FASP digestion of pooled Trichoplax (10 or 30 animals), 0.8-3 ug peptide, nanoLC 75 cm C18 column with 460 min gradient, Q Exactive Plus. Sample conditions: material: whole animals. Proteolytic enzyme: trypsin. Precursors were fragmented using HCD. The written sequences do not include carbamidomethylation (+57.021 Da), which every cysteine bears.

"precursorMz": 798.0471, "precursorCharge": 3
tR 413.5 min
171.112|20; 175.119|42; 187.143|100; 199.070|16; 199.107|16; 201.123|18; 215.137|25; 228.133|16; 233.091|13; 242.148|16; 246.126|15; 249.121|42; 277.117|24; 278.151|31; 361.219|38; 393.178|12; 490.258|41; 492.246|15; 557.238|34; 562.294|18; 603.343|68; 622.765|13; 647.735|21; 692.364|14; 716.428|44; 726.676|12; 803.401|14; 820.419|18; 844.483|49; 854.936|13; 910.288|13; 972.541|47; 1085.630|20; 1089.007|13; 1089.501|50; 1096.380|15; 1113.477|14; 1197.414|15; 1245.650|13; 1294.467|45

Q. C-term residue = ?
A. R, arginine.

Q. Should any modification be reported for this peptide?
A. Modifications to report: none.

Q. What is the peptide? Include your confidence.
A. EFYSEADASFCIQQILESVR
Confidence in the match: good

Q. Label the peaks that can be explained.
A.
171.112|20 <?>; 175.119|42 <y1>; 187.143|100 <?>; 199.070|16 <?>; 199.107|16 <?>; 201.123|18 <?>; 215.137|25 <?>; 228.133|16 <?>; 233.091|13 <?>; 242.148|16 <int(IQ)>; 246.126|15 <?>; 249.121|42 <a2>; 277.117|24 <b2>; 278.151|31 <?>; 361.219|38 <y3>; 393.178|12 <?>; 490.258|41 <y4>; 492.246|15 <?>; 557.238|34 <?>; 562.294|18 <?>; 603.343|68 <y5>; 622.765|13 <?>; 647.735|21 <?>; 692.364|14 <?>; 716.428|44 <y6>; 726.676|12 <?>; 803.401|14 <?>; 820.419|18 <?>; 844.483|49 <y7>; 854.936|13 <?>; 910.288|13 <?>; 972.541|47 <y8>; 1085.630|20 <y9>; 1089.007|13 <?>; 1089.501|50 <?>; 1096.380|15 <?>; 1113.477|14 <?>; 1197.414|15 <?>; 1245.650|13 <y10>; 1294.467|45 <?>

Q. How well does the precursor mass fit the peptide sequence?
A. The calculated m/z comes out at 798.0424, for an error of +5.9 ppm.